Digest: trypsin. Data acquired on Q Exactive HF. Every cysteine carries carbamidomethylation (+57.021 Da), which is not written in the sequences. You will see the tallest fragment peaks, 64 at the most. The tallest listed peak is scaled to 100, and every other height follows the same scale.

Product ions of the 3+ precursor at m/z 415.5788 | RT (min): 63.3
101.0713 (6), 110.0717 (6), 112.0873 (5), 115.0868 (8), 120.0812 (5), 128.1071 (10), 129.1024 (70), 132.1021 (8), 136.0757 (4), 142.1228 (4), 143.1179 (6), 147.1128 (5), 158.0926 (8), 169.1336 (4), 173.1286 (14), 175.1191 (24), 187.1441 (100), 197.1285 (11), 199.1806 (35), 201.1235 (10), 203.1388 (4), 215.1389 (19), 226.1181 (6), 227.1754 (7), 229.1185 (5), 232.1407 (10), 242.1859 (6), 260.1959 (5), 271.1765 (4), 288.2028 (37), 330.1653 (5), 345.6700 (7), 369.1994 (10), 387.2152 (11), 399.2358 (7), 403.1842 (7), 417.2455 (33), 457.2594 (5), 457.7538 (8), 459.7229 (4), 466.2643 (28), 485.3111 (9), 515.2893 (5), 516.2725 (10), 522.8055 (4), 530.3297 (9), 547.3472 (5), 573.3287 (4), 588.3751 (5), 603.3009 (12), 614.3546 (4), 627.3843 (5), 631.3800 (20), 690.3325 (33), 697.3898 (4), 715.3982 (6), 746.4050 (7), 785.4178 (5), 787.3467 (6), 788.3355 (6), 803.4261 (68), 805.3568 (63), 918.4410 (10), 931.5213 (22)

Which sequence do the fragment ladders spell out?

A neutral mass of 1243.715 Da follows from the precursor at m/z 415.5788 with charge 3+.

From a start of water plus a proton (19.018), the y ions read from the C-terminal end:
y1 175.1191: +156.1013 = R
y2 288.2028: +113.0837 = L/I
y3 417.2455: +129.0427 = E
y4 530.3297: +113.0842 = L/I
y5 631.3800: +101.0503 = T
y6 746.4050: +115.0250 = D
y7 803.4261: +57.0211 = G
y8 931.5213: +128.0952 = K
Delta (MH+ - last y): 313.20 = a gap (residues unknown)

b ions, from the N-terminus, starting at a proton (1.007):
b2 201.1235: +200.1162 = maybe L/I + S, or T + V; order not shown
b(n) 614.3546: +413.2311 = a gap (residues unknown)
b(n) 715.3982: +101.0436 = T

The complement of y 931.5213 lies 113.08 from b 201.1235: L/I

That gives {200.1162}LKGDTLELR; these steps do not settle the rest. L is written for L/I.

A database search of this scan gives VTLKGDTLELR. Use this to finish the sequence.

The gap of 200.1162 is VT, calculated 200.116.
Peptide mass: 1243.714 Da (calculated).

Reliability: secure
Marked peaks: y7 (803.4261); y2 (288.2028); y3 (417.2455); y8++ (466.2643); y1 (175.1191); y8 (931.5213); y5 (631.3800); a2 (173.1286); b2 (201.1235); y4 (530.3297); y8-NH3++ (457.7538); y1-NH3 (158.0926); y6 (746.4050); y3-H2O (399.2358); b7 (715.3982); Imm-R-NH3 (112.0873); int(DTL) (330.1653); y7-H2O (785.4178); y8-H2O++ (457.2594); y10++ (573.3287); b7-H2O (697.3898); b6 (614.3546); y2-NH3 (271.1765); y9++ (522.8055)
Another precursor seems to contribute: IITLDSSFHGR (3+, m/z 415.89): b2 (227.1754); y2 (232.1407); y3 (369.1994); y5 (603.3009); y6 (690.3325); y7 (805.3568); y8 (918.4410)